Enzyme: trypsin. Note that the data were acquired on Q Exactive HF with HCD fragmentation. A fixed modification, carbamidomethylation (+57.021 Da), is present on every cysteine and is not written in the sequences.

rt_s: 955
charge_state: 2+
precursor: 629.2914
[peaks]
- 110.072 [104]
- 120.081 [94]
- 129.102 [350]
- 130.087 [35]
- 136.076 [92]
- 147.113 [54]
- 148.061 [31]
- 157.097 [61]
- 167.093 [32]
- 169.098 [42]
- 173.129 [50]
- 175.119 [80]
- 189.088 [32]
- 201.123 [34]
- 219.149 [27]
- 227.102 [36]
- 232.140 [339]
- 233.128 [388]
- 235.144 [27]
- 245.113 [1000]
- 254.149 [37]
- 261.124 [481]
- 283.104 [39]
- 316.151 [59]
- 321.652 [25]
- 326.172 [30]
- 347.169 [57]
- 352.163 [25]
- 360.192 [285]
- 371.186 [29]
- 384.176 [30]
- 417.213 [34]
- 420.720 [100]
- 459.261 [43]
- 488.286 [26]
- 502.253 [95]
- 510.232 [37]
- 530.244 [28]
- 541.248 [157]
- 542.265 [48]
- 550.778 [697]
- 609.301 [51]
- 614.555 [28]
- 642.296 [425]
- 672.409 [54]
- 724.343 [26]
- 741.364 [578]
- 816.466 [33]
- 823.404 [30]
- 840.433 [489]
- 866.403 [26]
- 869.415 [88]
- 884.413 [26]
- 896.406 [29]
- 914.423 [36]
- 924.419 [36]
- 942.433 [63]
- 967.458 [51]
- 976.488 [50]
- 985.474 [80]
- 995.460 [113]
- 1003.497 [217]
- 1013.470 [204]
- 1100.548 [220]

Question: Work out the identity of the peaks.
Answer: 245.11 y2; 1013.47 b9; 995.46 b9-H2O; 110.07 Imm-H; 120.08 Imm-F; 985.47 a9; 942.43 b8; 316.15 y3; 609.30 b5; 510.23 b4; 227.10 y2-H2O; 924.42 b8-H2O; 148.06 y1; 352.16 DHV internal

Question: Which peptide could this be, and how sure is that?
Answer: EKDHVEGFAPE
Est. probability: 98%

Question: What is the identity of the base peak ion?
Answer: Peak at m/z 245.113, assigned y2: the last 2 residues (PE), charge 1+.